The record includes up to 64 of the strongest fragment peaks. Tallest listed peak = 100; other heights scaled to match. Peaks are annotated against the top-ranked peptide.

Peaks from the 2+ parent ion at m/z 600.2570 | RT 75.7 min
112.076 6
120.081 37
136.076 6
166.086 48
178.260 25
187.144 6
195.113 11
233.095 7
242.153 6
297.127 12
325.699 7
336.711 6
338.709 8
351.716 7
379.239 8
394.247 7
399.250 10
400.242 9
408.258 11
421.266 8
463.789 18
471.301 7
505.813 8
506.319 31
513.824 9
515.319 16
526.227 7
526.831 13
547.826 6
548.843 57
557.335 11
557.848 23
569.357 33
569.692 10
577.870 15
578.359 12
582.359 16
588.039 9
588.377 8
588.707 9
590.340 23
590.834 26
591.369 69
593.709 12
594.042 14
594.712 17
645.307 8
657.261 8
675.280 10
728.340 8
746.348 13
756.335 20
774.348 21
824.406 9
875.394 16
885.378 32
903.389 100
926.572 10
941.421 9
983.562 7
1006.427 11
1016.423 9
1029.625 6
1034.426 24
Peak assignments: y_1 +F (166.086), y_2 +M (297.127), y_7 (941.421), b_5 (675.280), b_6 +V (774.348), b_7 +E (903.389), b_8 +M (1034.426), b_4-H2O (526.227), b_5-H2O (657.261), b_6-H2O (756.335), b_7-H2O (885.378), b_8-H2O (1016.423), a_6 (746.348), a_7 (875.394), a_8 (1006.427), F immonium (120.081)
Peptide: EEERMVEMF
ID confidence: secure
Close rivals: -
Molecular formula: C50H78N12O18S2 | Theoretical neutral mass: 1198.4998 Da | Bonds covered: 5 of 8 | From protein: Kinetochore protein Spc25 (SPC25, Q9HBM1) | Protein's organism: Homo sapiens | Order not fixed by the main ion series: E3-M5

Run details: Sample source (organism): Homo sapiens. No digest: the peptides were measured without adding a protease. Fragmentation | HCD.